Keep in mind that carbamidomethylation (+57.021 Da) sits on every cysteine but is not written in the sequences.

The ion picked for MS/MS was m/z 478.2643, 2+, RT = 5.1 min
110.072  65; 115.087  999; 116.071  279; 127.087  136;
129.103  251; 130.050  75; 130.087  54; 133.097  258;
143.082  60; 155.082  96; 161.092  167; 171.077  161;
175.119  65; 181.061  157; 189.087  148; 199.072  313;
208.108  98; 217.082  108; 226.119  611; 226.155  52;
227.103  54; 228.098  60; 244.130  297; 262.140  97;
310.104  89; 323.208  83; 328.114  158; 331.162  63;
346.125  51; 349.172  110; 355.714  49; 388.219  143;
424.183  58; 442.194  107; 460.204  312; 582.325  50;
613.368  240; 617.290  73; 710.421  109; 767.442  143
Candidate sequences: {"TSGPPKGPSK": "probable, 90%"}
Elemental formula: C41H70N12O14 | Monoisotopic mass: 954.5134 Da | Error: +0.6 ppm | Explained intensity: 23% | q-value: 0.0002 | Species: Mus musculus | Neutral mass: 954.514 Da | Order not shown by the fragments: T1-S2, P5-K6, G7-K10
Assignments: 129.103: y1-H2O; 613.368: y6; 161.092: a2; 171.077: b2-H2O; 189.087: b2; 767.442: y8; 388.219: y4; 710.421: y7; 228.098: b3-H2O; 130.087: y1-NH3; 355.714: y7++

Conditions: Material from Mus musculus was analysed. Sample conditions: strain: C57BL/6J; material: isolated lung alveolar type 2 cells; genotype: Sftpc I73T knock-in with Emc3 deletion in AT2 cells (I73T/CreERT;Emc3 flox/flox). Enzymatic digestion was performed using trypsin. For these measurements the instrument was Q Exactive HF and fragmentation was done by HCD.